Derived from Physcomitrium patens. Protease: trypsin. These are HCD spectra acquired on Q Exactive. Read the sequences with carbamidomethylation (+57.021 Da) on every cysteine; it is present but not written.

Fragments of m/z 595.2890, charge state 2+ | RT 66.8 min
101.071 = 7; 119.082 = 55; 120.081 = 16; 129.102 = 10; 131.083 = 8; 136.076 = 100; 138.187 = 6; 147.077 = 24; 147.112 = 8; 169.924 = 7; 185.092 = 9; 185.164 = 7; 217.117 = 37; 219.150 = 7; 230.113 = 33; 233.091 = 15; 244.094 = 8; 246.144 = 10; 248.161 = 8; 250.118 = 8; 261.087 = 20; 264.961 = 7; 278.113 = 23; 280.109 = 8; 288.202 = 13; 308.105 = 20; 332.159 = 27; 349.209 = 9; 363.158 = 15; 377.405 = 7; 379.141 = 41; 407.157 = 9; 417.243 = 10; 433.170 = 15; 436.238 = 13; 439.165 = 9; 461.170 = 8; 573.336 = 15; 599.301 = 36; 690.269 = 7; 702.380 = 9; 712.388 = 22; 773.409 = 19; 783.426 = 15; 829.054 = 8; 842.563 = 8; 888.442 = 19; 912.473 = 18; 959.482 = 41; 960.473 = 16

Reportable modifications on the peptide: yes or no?
No modification to report.

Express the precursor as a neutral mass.
In daltons, 1188.563, from (m/z − 1.00728) × 2.

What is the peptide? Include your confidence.
YNEAIYSTTK - high

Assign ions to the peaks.
* 129.102 = y1-H2O+
* 136.076 = imm. Y
* 147.112 = y1+
* 248.161 = y2+
* 250.118 = a2+
* 261.087 = b2-NH3+
* 278.113 = b2+
* 349.209 = y3+
* 407.157 = b3+
* 436.238 = y4+
* 461.170 = b4-NH3+
* 599.301 = y5+
* 712.388 = y6+
* 783.426 = y7+
* 912.473 = y8+

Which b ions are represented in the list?
b2 and b3.

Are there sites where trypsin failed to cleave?
None present.

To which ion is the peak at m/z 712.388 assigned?
m/z 712.388 is identified as y6+, representing the last 6 residues (IYSTTK), charge 1+.

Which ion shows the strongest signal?
It is imm. Y at m/z 136.076: the immonium ion of tyrosine.